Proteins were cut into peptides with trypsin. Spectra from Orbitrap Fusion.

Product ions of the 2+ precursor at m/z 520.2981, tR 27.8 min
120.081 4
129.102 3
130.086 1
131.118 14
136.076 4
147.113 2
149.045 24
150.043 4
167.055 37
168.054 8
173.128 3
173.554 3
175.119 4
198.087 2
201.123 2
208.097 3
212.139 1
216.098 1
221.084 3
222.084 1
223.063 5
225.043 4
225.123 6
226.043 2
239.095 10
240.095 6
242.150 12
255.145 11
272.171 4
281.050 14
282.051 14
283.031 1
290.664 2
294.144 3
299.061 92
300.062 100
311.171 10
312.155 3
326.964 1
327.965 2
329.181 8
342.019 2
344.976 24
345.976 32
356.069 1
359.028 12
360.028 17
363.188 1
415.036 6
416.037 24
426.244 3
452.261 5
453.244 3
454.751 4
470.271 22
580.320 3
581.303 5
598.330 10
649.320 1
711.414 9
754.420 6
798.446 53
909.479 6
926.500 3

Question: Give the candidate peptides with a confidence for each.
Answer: LQSIQPTPR
Certainty: 0.99
Also possible: none found

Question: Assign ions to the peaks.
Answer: 175.119 -> y1, 272.171 -> y2, 470.271 -> y4, 598.330 -> y5, 711.414 -> y6, 798.446 -> y7, 926.500 -> y8, 242.150 -> b2, 329.181 -> b3, 255.145 -> y2-NH3, 452.261 -> y4-H2O, 453.244 -> y4-NH3, 580.320 -> y5-H2O, 581.303 -> y5-NH3, 290.664 -> y5-H2O++, 909.479 -> y8-NH3, 454.751 -> y8-H2O++, 225.123 -> b2-NH3, 311.171 -> b3-H2O, 312.155 -> b3-NH3

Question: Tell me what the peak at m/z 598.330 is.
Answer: What appears at m/z 598.330 is y5, namely the last 5 residues (QPTPR), charge 1+.

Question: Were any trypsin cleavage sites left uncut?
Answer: No.

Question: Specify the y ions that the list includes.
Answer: y1, y2, y4, y5, y6, y7 and y8.